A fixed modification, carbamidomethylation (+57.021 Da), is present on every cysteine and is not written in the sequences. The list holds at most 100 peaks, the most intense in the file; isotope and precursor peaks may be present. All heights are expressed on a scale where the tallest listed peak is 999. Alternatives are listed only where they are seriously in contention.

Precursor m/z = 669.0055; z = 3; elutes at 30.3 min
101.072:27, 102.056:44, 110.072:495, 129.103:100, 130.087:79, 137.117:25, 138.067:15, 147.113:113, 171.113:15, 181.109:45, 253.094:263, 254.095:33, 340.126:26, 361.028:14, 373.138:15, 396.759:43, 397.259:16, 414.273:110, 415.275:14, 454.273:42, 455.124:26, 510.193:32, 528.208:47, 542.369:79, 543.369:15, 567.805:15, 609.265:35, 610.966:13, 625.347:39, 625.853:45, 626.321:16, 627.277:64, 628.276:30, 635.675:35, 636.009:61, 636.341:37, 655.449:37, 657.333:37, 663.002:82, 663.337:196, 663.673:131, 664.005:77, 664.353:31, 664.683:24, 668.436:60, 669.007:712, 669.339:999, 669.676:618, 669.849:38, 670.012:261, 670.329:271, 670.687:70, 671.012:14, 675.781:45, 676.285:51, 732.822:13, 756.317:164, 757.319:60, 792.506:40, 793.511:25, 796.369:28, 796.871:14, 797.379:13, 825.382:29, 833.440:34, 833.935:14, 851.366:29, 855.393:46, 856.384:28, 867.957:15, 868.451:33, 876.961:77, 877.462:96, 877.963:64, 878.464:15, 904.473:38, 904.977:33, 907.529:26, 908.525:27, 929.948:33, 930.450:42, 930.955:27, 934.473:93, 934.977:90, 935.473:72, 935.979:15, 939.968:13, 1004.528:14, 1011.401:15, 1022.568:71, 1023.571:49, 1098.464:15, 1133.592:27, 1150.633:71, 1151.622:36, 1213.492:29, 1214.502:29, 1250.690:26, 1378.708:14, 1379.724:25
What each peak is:
147.113 → y_1
414.273 → y_4
542.369 → y_5
655.449 → y_6
792.506 → y_7
396.759 → y_7 2+
907.529 → y_8
454.273 → y_8 2+
1022.568 → y_9
1150.633 → y_10
625.347 → y_11 2+
1378.708 → y_12
833.440 → y_15 2+
876.961 → y_16 2+
934.473 → y_17 2+
253.094 → b_2
340.126 → b_3
528.208 → b_5
627.277 → b_6
756.317 → b_7
855.393 → b_8
1098.464 → b_10
1213.492 → b_11
675.781 → b_12 2+
796.369 → b_14 2+
929.948 → b_17 2+
129.103 → y_1-H2O
130.087 → y_1-NH3
1133.592 → y_10-NH3
867.957 → y_16-H2O 2+
868.451 → y_16-NH3 2+
510.193 → b_5-H2O
609.265 → b_6-H2O
663.002 → precursor-H2O 3+
663.337 → precursor-NH3 3+
669.007 → precursor 3+
101.072 → imm(Q)
102.056 → imm(E)
110.072 → imm(H)
254.095 → b_2 13C
397.259 → y_7 2+ 13C
415.275 → y_4 13C
543.369 → y_5 13C
625.853 → y_11 2+ 13C
628.276 → b_6 13C
663.673 → precursor-NH3 3+ 13C
664.005 → precursor-NH3 3+ 13C2
669.339 → precursor 3+ 13C
669.676 → precursor 3+ 13C2
670.012 → precursor 3+ 13C3
676.285 → b_12 2+ 13C
757.319 → b_7 13C
793.511 → y_7 13C
796.871 → b_14 2+ 13C
797.379 → b_14 2+ 13C2
833.935 → y_15 2+ 13C
877.462 → y_16 2+ 13C
877.963 → y_16 2+ 13C2
878.464 → y_16 2+ 13C3
908.525 → y_8 13C
930.450 → b_17 2+ 13C
930.955 → b_17 2+ 13C2
934.977 → y_17 2+ 13C
935.473 → y_17 2+ 13C2
935.979 → y_17 2+ 13C3
1023.571 → y_9 13C
1214.502 → b_11 13C
Assignment: HDSSTVEVQDDHIKGPLK
Confidence in the match: high
Could also be: none
Modified residues: none
Elemental formula: C85H137N25O31
Calculated monoisotopic mass: 2003.9912 Da
Precursor error: +1.7 ppm
Share of listed intensity explained: 85%
Backbone bonds with an ion: 14 of 17
Source protein: AT-rich interactive domain-containing protein 4B (ARID4B, Q4LE39)
Position in protein: 44-61
Protein's organism: Homo sapiens
Neutral mass: 2003.995 Da
Residues whose order the peaks leave open: S4-T5, G15-L17

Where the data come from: Source organism: Homo sapiens. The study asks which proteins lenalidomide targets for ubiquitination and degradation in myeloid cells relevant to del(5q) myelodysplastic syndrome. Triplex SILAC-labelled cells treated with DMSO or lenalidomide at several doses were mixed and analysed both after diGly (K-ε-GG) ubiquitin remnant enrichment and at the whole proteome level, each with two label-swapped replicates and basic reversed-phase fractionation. Experimental condition: extract: whole proteome; method: triplex SILAC (light/medium/heavy), basic reversed-phase fractionation, Q Exactive; silac mix: light DMSO, medium lenalidomide 1 uM, heavy lenalidomide 10 uM; fraction: 14. Digestion was done with trypsin. The fragments were produced by HCD.